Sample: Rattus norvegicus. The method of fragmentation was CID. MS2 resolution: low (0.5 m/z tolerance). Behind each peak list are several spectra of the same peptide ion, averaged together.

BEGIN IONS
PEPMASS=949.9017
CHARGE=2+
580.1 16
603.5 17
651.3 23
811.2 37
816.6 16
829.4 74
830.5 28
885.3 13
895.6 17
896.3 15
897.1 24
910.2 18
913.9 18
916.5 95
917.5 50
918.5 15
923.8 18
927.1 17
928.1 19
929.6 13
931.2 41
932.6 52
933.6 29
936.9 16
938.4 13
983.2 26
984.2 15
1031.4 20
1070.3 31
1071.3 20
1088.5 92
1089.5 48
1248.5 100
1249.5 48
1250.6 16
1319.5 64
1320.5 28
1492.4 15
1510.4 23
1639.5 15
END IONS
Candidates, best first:
  ADDDYAC(+57.02)GDSPETLELK (confident, 99%)
Modified residues: carbamidomethylation on C7; Matched intensity: 70%
Assigned peaks:
580.1,b5
603.5,y5
651.3,b6 or y12-H2O++
811.2,b7
829.4,y7
830.5,y7 13C
916.5,y8
917.5,y8 13C
983.2,b9
984.2,b9 13C
1031.4,y9
1070.3,b10
1071.3,b10 13C
1088.5,y10
1089.5,y10 13C
1248.5,y11
1249.5,y11 13C
1319.5,y12
1320.5,y12 13C
1492.4,b14-H2O
1510.4,b14
1639.5,b15